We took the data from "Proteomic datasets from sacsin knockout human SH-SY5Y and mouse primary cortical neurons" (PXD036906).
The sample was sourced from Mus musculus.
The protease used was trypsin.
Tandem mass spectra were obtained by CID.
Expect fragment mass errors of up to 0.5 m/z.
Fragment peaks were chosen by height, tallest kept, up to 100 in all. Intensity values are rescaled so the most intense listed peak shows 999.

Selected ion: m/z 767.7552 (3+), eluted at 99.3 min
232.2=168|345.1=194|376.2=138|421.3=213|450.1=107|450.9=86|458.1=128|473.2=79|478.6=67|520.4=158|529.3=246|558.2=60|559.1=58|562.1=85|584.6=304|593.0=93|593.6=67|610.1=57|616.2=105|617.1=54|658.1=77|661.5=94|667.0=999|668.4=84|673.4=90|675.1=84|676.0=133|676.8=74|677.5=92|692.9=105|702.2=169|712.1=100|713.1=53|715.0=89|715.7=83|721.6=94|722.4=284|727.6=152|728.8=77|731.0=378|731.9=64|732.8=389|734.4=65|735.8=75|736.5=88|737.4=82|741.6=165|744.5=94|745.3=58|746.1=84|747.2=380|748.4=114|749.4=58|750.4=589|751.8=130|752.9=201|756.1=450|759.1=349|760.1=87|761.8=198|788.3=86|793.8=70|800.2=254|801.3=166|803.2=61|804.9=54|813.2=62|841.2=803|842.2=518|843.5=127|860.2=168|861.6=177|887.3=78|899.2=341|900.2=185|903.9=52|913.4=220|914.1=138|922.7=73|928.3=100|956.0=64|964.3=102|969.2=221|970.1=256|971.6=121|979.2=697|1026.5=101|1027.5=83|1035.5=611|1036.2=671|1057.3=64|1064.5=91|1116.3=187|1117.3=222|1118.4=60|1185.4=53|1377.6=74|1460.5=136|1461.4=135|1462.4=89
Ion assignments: y2 (232.2), y3 (345.1), y8^2 (421.3), y4 (458.1), b10^2 or y5 (529.3), b4 (558.2), y6 (616.2), y6 13C (617.1), b12^2 (667.0), y12^2 (673.4), y13^2 (702.2), b13^2 (731.0), parent-H2O^3 (761.8), b7 (800.2), b7 13C (801.3), y8 (841.2), y8 13C (842.2), b15^2 (843.5), b8 (899.2), b8 13C (900.2), a9 (928.3), y9 (969.2), b18^2 (979.2), b19-H2O^2 (1026.5), b19^2 (1035.5), b10 (1057.3), y10 (1116.3), b11 (1185.4), b13 (1460.5), b13 13C (1461.4)
Ranked matches:
- [+229.1629]-AGTVNGAVGTQFQPQSALLGR (0.99)
Formula: C97[13C]4H166N29[15N]O31
Calculated monoisotopic mass: 2300.2440 Da
Error: -0.1 ppm
Observed mass: 2300.244 Da
Order taken from the database: A1-V4, N5-A7, P14-Q15, S16-A17, G20-R21